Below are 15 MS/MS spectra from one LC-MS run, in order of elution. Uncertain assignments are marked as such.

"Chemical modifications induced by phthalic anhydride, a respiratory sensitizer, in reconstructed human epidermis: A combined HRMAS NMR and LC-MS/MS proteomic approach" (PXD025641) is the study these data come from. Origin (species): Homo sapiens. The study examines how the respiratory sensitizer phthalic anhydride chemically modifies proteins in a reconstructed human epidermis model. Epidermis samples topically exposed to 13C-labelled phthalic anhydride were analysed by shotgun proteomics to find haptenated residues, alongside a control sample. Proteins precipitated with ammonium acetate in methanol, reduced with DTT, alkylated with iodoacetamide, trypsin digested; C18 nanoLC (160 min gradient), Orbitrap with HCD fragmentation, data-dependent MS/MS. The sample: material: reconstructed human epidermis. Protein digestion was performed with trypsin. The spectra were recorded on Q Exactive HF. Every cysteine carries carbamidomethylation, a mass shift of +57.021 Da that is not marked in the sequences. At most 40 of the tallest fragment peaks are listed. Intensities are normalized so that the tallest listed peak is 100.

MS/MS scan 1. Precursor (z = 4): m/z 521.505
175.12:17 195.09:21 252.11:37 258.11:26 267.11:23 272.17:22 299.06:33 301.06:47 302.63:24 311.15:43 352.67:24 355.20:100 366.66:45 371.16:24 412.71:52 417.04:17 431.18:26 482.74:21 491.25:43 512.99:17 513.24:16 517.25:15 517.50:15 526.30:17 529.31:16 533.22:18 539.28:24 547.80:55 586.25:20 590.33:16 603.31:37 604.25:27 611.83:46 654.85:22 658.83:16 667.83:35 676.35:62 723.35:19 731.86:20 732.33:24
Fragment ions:
| m/z | ion |
|---|---|
| 175.12 | y1 |
| 195.09 | b3++ |
| 252.11 | b2 |
| 258.11 | b5-H2O++ |
| 267.11 | b5++ |
| 272.17 | y2 |
| 302.63 | b6++ |
| 355.20 | y6++ |
| 366.66 | b7++ |
| 371.16 | b3-H2O |
| 412.71 | y7++ |
| 431.18 | b8++ |
| 482.74 | y8-NH3++ |
| 491.25 | y8++ |
| 517.25 | precursor-NH3++++ |
| 517.50 | precursor-NH3++++ isotope |
| 533.22 | b5 |
| 539.28 | y9-NH3++ |
| 547.80 | y9++ |
| 586.25 | b6-H2O |
| 603.31 | y10-NH3++ |
| 611.83 | y10++ |
| 667.83 | y11-NH3++ |
| 676.35 | y11++ |
| 731.86 | y12-NH3++ |
Ranked matches:
1. NHHGSAQEQLR[Deamidated]DGSRHPR [90%]
Calculated mass: 2081.9852 Da; Explained intensity: 70%; Backbone bonds with an ion: 12 of 17; Protein match: Filaggrin (FLG, P20930); Taxon: Homo sapiens; Stretches of unproven order: N1-H2, G4-S5, G13-H16

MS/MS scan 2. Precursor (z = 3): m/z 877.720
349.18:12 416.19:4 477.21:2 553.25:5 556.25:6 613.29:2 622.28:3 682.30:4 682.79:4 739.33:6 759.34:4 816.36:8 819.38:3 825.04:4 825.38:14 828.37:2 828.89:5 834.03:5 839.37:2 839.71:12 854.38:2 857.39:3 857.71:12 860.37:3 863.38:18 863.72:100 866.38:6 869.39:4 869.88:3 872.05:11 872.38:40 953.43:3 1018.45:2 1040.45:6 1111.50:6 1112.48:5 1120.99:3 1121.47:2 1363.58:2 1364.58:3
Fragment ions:
| m/z | ion |
|---|---|
| 349.18 | y3 |
| 416.19 | b4 |
| 477.21 | y9++ |
| 553.25 | b5 |
| 556.25 | y11++ |
| 622.28 | y6 |
| 682.30 | b12++ |
| 682.79 | b12++ isotope |
| 759.34 | y7 |
| 816.36 | y8 |
| 854.38 | b8 |
| 872.05 | precursor-NH3+++ |
| 953.43 | y9 |
| 1040.45 | y10 |
| 1111.50 | y11 |
| 1363.58 | b12 |
| 1364.58 | b12 isotope |
Ranked matches:
1. DGSRHPGFHQEDR[Deamidated]ASHGHSADSSR [25%]
2. DGSRHPGFHQEDRASHGHSADSSR as its M+1 isotope [15%]
The 1 Da shift has two readings: isotope or deamidation.

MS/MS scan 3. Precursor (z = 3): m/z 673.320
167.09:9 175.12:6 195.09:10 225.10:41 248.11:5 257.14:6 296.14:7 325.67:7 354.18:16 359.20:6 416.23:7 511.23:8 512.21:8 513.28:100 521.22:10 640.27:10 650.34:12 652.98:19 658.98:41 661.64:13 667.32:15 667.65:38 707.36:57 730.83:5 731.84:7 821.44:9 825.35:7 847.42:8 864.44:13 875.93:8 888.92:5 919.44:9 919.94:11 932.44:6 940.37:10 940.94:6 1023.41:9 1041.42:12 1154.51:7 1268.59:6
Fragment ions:
| m/z | ion |
|---|---|
| 167.09 | int GH-CO |
| 175.12 | y1 |
| 195.09 | int GH |
| 225.10 | b2 |
| 257.14 | y5++ |
| 296.14 | b3 |
| 325.67 | y6++ |
| 354.18 | y7++ |
| 359.20 | y3 |
| 416.23 | y4 |
| 511.23 | b5 |
| 512.21 | b10-H2O++ |
| 513.28 | y5 |
| 521.22 | b10++ |
| 640.27 | b6 |
| 650.34 | y6 |
| 667.32 | precursor-H2O+++ |
| 667.65 | precursor-NH3+++ |
| 707.36 | y7 |
| 825.35 | b8 |
| 847.42 | y8-NH3 |
| 864.44 | y8 |
| 888.92 | y17-NH3++ |
| 932.44 | y18-NH3++ |
| 940.37 | b9 |
| 940.94 | y18++ |
| 1023.41 | b10-H2O |
| 1041.42 | b10 |
| 1154.51 | b11 |
Ranked matches:
1. HSASQEGQDTIR[Deamidated]GHPGPSR [90%]
Calculated mass: 2016.9362 Da; Explained intensity: 77%; Backbone bonds with an ion: 15 of 18; Protein match: Filaggrin (FLG, P20930); Taxon: Homo sapiens; Stretches of unproven order: S4-Q5, G7-Q8, P17-S18

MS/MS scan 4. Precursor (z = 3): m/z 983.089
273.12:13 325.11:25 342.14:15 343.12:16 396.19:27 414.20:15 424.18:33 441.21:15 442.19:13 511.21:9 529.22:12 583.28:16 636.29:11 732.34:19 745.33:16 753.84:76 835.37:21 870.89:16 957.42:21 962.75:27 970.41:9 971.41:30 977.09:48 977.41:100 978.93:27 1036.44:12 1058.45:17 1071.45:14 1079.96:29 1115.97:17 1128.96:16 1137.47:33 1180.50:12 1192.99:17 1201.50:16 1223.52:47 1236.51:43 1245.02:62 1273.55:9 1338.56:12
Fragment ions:
| m/z | ion |
|---|---|
| 273.12 | b3 |
| 342.14 | b4-H2O |
| 343.12 | b4-NH3 |
| 441.21 | b5-H2O |
| 442.19 | b5-NH3 |
| 529.22 | b6-NH3 |
| 583.28 | y10++ |
| 636.29 | y6 |
| 745.33 | y13-NH3++ |
| 753.84 | y13++ |
| 835.37 | y14++ |
| 870.89 | y15++ |
| 970.41 | y17-NH3++ |
| 977.09 | precursor-H2O+++ |
| 977.41 | precursor-NH3+++ |
| 978.93 | y17++ |
| 1036.44 | y18++ |
| 1071.45 | y19-NH3++ |
| 1079.96 | y19++ |
| 1128.96 | y20-NH3++ |
| 1137.47 | y20++ |
| 1192.99 | y21-NH3++ |
| 1201.50 | y21++ |
| 1236.51 | y22-NH3++ |
| 1245.02 | y22++ |
Ranked matches:
1. QGSSVSQDSDSEAYPEDSER[Deamidated]RSESASR [20%]
2. QGSSVSQDSDSEAYPEDSERR[Deamidated]SESASR [15%]
Too few site-determining ions to place the modification firmly.

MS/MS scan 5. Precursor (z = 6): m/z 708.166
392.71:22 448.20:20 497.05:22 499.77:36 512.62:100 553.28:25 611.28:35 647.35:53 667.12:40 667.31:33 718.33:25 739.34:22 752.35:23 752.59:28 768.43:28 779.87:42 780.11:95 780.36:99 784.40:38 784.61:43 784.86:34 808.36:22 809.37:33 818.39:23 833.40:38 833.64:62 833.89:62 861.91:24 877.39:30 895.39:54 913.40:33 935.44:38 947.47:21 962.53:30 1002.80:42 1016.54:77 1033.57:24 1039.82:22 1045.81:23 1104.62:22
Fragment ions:
| m/z | ion |
|---|---|
| 392.71 | y7++ |
| 448.20 | b9-H2O++ |
| 553.28 | y10++ |
| 611.28 | b6 |
| 647.35 | y6 |
| 718.33 | y13++ |
| 739.34 | b7 |
| 784.40 | y7 |
| 808.36 | b8-H2O |
| 809.37 | y15-H2O++ |
| 818.39 | y15++ |
| 861.91 | y16++ |
| 895.39 | b9-H2O |
| 913.40 | b9 |
| 935.44 | y17++ |
| 947.47 | y8 |
| 1002.80 | y28+++ |
Ranked matches:
1. DTASHVQSSPVQSDSSTAKEHGHFSSLSQDSAYHSGIQSR as its M+1 isotope [90%]
Calculated mass: 4241.9234 Da; Explained intensity: 34%; Backbone bonds with an ion: 12 of 39; Protein match: Filaggrin (FLG, P20930); Taxon: Homo sapiens; Stretches of unproven order: D1-V6, P10-Q12, S13-H23, S26-L27, S28-D30, S31-A32, S35-R40

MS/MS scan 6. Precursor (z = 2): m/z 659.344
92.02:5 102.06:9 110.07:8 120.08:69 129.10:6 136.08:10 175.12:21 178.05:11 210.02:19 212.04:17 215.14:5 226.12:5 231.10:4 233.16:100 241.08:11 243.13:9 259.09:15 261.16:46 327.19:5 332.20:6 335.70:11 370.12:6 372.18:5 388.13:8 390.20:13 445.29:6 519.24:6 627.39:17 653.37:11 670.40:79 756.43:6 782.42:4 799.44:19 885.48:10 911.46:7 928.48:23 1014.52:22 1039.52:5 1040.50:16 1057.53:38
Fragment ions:
| m/z | ion |
|---|---|
| 102.06 | imm. E |
| 120.08 | imm. F |
| 175.12 | y1 |
| 215.14 | int LE-CO |
| 226.12 | int PQ |
| 231.10 | int EE-CO |
| 233.16 | a2 |
| 241.08 | int EE-H2O |
| 243.13 | int LE |
| 259.09 | int EE |
| 261.16 | b2 |
| 327.19 | y5-NH3++ |
| 332.20 | y2 |
| 335.70 | y5++ |
| 370.12 | int EEE-H2O |
| 372.18 | int LEE |
| 388.13 | int EEE |
| 390.20 | b3 |
| 445.29 | y3 |
| 519.24 | b4 |
| 653.37 | y5-NH3 |
| 670.40 | y5 |
| 782.42 | y6-NH3 |
| 799.44 | y6 |
| 911.46 | y7-NH3 |
| 928.48 | y7 |
| 1039.52 | y8-H2O |
| 1040.50 | y8-NH3 |
| 1057.53 | y8 |
Ranked matches:
1. FLEEEPQLR[Deamidated]R [90%]
Calculated mass: 1316.6725 Da; Explained intensity: 81%; Backbone bonds with an ion: 7 of 9; Protein match: Trichohyalin (TCHH, Q07283); Taxon: Homo sapiens; Stretches of unproven order: F1-L2, P6-Q7

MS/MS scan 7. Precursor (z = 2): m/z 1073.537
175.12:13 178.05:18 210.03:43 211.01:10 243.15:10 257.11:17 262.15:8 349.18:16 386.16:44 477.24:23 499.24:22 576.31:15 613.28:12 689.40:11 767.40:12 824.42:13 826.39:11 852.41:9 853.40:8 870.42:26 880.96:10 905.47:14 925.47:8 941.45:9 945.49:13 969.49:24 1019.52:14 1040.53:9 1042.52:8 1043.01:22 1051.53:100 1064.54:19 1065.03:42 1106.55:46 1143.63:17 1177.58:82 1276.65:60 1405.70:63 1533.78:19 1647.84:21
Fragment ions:
| m/z | ion |
|---|---|
| 175.12 | y1 |
| 243.15 | int NK |
| 257.11 | b2 |
| 262.15 | y2 |
| 349.18 | y3 |
| 386.16 | b3 |
| 477.24 | y4 |
| 499.24 | b4 |
| 576.31 | y5 |
| 613.28 | b5 |
| 689.40 | y6 |
| 767.40 | y14++ |
| 824.42 | y15++ |
| 852.41 | b7-H2O |
| 853.40 | b7-NH3 |
| 870.42 | b7 |
| 880.96 | y16++ |
| 905.47 | y8 |
| 945.49 | y17++ |
| 969.49 | b8 |
| 1019.52 | y9 |
| 1040.53 | b9 |
| 1064.54 | precursor-H2O++ |
| 1065.03 | precursor-NH3++ |
| 1106.55 | y10 |
| 1177.58 | y11 |
| 1276.65 | y12 |
| 1405.70 | y13 |
| 1533.78 | y14 |
| 1647.84 | y15 |
Ranked matches:
1. [Delta:H(2)C(2)]-TEELNKEVASNSELVQSSR [85%]
Calculated mass: 2145.0550 Da; Explained intensity: 74%; Backbone bonds with an ion: 16 of 18; Protein match: Keratin, type I cytoskeletal 16 (KRT16, P08779); Taxon: Homo sapiens; Stretches of unproven order: T1-E2, S12-E13

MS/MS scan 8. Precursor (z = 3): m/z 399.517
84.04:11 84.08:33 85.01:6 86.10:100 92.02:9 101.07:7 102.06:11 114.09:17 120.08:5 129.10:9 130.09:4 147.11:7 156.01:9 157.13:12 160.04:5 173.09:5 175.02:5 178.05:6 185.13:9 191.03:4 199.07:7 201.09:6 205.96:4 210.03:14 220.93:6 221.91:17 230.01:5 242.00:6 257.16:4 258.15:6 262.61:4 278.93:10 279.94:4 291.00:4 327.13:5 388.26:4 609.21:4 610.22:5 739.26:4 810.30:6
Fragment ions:
| m/z | ion |
|---|---|
| 84.04 | imm. E-H2O |
| 84.08 | imm. K-NH3 |
| 86.10 | imm. L/I |
| 101.07 | imm. Q |
| 102.06 | imm. E |
| 129.10 | y1-H2O |
| 130.09 | y1-NH3 |
| 147.11 | y1 |
| 157.13 | a2 |
| 185.13 | b2 |
| 257.16 | y2-H2O |
| 258.15 | y2-NH3 |
| 388.26 | y3 |
| 609.21 | b5 |
Ranked matches:
1. LAELEEALQK with an iron(III) ion in place of three protons (+52.911 Da) (unlocalised) [40%]

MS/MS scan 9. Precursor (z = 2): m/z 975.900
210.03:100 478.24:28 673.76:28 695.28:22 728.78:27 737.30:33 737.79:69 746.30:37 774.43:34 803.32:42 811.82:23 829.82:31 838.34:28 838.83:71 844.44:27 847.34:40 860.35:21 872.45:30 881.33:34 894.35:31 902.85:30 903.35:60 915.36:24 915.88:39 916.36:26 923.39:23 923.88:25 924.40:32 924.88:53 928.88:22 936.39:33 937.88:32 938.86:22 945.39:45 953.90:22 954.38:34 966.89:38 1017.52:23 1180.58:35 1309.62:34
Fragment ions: none
Ranked matches: unassigned

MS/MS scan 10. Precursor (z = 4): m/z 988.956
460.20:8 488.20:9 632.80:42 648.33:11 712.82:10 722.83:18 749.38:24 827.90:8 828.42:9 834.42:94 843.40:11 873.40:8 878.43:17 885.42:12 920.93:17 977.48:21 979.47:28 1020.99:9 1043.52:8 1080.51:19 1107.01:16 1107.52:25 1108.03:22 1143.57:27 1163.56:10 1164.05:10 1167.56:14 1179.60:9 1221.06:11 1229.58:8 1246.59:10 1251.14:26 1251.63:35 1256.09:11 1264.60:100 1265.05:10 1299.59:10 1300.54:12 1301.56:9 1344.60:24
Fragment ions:
| m/z | ion |
|---|---|
| 460.20 | b4 |
| 632.80 | y12++ |
| 648.33 | y6 |
| 712.82 | y13++ |
| 722.83 | b13++ |
| 749.38 | y7 |
| 827.90 | b15++ |
| 843.40 | b24+++ |
| 878.43 | y8 |
| 885.42 | b16++ |
| 920.93 | b17++ |
| 977.48 | b18++ |
| 979.47 | y9 |
| 1020.99 | b19++ |
| 1080.51 | y10 |
| 1107.01 | b21++ |
| 1107.52 | b21++ isotope |
| 1163.56 | b22++ |
| 1167.56 | y11 |
| 1221.06 | b23++ |
| 1246.59 | y12-H2O |
| 1256.09 | b24-NH3++ |
| 1264.60 | y12 |
| 1344.60 | b25++ |
Ranked matches:
1. KSEDSKKPADDQDPIDALSGDLDSCPSTTETSQNTAK as its M+1 isotope [99%]
Calculated mass: 3950.7811 Da; Explained intensity: 61%; Backbone bonds with an ion: 18 of 36; Protein match: Calpastatin (CAST, P20810); Taxon: Homo sapiens; Stretches of unproven order: K1-D4, S5-D13, P14-I15, G20-D21, S32-K37

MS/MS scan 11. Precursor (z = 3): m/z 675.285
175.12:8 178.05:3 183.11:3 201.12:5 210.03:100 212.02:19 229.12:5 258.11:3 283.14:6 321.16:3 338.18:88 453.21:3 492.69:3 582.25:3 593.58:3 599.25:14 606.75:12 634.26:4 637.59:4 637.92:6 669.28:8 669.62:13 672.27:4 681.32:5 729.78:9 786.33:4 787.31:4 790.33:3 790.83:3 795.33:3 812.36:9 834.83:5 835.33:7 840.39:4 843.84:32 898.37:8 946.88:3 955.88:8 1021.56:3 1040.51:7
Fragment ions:
| m/z | ion |
|---|---|
| 175.12 | y1 |
| 201.12 | a2 |
| 229.12 | b2 |
| 321.16 | y2-NH3 |
| 338.18 | y2 |
| 453.21 | y3 |
| 582.25 | y4 |
| 599.25 | y14+++ |
| 606.75 | b10++ |
| 637.59 | y15+++ |
| 637.92 | y15+++ isotope |
| 669.28 | precursor-H2O+++ |
| 669.62 | precursor-NH3+++ |
| 672.27 | b11++ |
| 681.32 | y5 |
| 786.33 | b13++ |
| 790.33 | y12++ |
| 790.83 | y12++ isotope |
| 795.33 | y6-NH3 |
| 812.36 | y6 |
| 834.83 | b14-H2O++ |
| 835.33 | b14-NH3++ |
| 843.84 | b14++ |
| 898.37 | y14++ |
| 946.88 | y15-H2O++ |
| 955.88 | y15++ |
Ranked matches:
1. LDSELKNMQDMVEDYR plus a calcium ion in place of two protons (+37.947 Da), site not determined [90%]
Protein match: Keratin, type II cytoskeletal 1 (KRT1, P04264); Taxon: Homo sapiens

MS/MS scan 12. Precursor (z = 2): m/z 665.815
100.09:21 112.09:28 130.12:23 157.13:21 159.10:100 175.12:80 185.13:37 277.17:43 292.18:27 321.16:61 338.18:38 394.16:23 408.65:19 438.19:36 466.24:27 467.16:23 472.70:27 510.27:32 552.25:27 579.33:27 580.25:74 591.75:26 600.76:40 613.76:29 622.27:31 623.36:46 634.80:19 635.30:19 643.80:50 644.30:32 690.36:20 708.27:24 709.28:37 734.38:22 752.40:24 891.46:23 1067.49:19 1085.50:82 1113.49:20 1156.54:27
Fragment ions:
| m/z | ion |
|---|---|
| 112.09 | imm. R-NH3 |
| 157.13 | a2 |
| 175.12 | y1 |
| 185.13 | b2 |
| 321.16 | y2-NH3 |
| 338.18 | y2 |
| 510.27 | y4 |
| 600.76 | y10-NH3++ |
| 734.38 | y6-H2O |
| 752.40 | y6 |
Ranked matches:
1. LALDIEIATYR and an iron(III) ion in place of three protons (+52.911 Da), position not fixed by the fragments [45%]
2. LALDLEIATYR with an iron(III) ion in place of three protons (+52.911 Da) (unlocalised) [45%]
Leucine and isoleucine cannot be told apart here.

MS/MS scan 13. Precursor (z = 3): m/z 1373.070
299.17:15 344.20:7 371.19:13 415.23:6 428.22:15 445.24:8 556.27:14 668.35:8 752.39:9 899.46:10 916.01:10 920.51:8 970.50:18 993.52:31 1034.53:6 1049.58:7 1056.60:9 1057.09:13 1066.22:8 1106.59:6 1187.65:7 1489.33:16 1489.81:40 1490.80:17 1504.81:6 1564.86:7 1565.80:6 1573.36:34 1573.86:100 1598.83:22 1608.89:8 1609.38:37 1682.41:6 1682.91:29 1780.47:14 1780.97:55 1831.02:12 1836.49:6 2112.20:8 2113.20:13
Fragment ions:
| m/z | ion |
|---|---|
| 299.17 | b3 |
| 344.20 | int PVF |
| 371.19 | int QLE |
| 415.23 | int PVFA |
| 428.22 | b4 |
| 556.27 | b5 |
| 668.35 | y5 |
| 752.39 | b7 |
| 899.46 | b8 |
| 916.01 | y16++ |
| 970.50 | b9 |
| 993.52 | y8 |
| 1056.60 | y19++ |
| 1057.09 | y19++ isotope |
| 1106.59 | y9 |
| 1489.81 | y27++ |
| 1504.81 | y13 |
| 1564.86 | y29-H2O++ |
| 1573.86 | y29++ |
| 1609.38 | y30++ |
| 1682.91 | y31++ |
| 1780.97 | y33++ |
| 1831.02 | y16 |
| 1836.49 | y34-NH3++ |
| 2112.20 | y19 |
| 2113.20 | y19 isotope |
Ranked matches:
1. GQLEQPVFAPAPGQVQ[Deamidated]DIQPALPTKGEVLLPVEHQQQK as its M+1 isotope [25%]
2. GQLEQPVFAPAPGQ[Deamidated]VQDIQPALPTKGEVLLPVEHQQQK as its M+1 isotope [25%]
3. GQLEQPVFAPAPGQVQDIQ[Deamidated]PALPTKGEVLLPVEHQQQK as its M+1 isotope [20%]
4. GQLEQPVFAPAPGQVQDIQPALPTKGEVLLPVEHQQQK as its M+2 isotope [20%]
The 1 Da shift has two readings: isotope or deamidation.
Protein match: Involucrin (IVL, P07476); Taxon: Homo sapiens

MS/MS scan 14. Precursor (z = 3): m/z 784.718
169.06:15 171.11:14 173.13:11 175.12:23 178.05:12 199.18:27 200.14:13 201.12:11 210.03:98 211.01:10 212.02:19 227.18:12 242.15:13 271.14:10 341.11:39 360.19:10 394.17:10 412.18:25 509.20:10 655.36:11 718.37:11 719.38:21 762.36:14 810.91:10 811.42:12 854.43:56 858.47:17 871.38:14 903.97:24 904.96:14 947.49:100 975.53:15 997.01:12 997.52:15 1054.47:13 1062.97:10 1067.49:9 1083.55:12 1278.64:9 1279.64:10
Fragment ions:
| m/z | ion |
|---|---|
| 169.06 | b2-H2O |
| 175.12 | y1 |
| 341.11 | b4-H2O |
| 360.19 | y6++ |
| 719.38 | y6 |
| 810.91 | y13++ |
| 854.43 | y14++ |
| 903.97 | y15++ |
| 947.49 | y16++ |
| 997.01 | y17++ |
| 1278.64 | y11 |
| 1279.64 | y11 isotope |
Ranked matches:
1. EGN[Deamidated]GVSVSWRPSVEFPGNLYR as its M+1 isotope [90%]
Calculated mass: 2350.1342 Da; Explained intensity: 42%; Backbone bonds with an ion: 8 of 20; Protein match: StAR-related lipid transfer protein 5 (STARD5, Q9NSY2); Taxon: Homo sapiens; Stretches of unproven order: E1-G4, W9-R10, P11-F15, P16-Y20

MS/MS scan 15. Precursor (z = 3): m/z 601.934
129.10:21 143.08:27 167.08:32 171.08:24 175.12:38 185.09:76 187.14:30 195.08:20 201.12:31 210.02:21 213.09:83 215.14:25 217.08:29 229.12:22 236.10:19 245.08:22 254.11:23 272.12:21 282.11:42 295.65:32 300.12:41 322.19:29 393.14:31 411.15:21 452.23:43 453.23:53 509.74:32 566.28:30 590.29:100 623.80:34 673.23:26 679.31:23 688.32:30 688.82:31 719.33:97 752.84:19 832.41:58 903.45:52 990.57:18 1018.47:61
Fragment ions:
| m/z | ion |
|---|---|
| 175.12 | y1 |
| 185.09 | a2 |
| 195.08 | b2-H2O |
| 201.12 | int DL-CO |
| 213.09 | b2 |
| 217.08 | int SE |
| 229.12 | int DL |
| 245.08 | int ED |
| 272.12 | a3 |
| 282.11 | b3-H2O |
| 295.65 | y4++ |
| 300.12 | b3 |
| 322.19 | y2 |
| 411.15 | b4-H2O |
| 452.23 | y7++ |
| 453.23 | y3 |
| 509.74 | y8++ |
| 566.28 | y9++ |
| 590.29 | y4 |
| 623.80 | y10++ |
| 673.23 | b6 |
| 679.31 | y11-H2O++ |
| 688.32 | y11++ |
| 688.82 | y11++ isotope |
| 719.33 | y5 |
| 752.84 | y12++ |
| 832.41 | y6 |
| 903.45 | y7 |
| 1018.47 | y8 |
Ranked matches:
1. [Delta:H(2)C(2)]-EGSEEDLDALEHMFR [90%]
Calculated mass: 1802.7781 Da; Explained intensity: 82%; Backbone bonds with an ion: 13 of 14; Protein match: Caspase-14 (CASP14, P31944); Taxon: Homo sapiens; Stretches of unproven order: E1-G2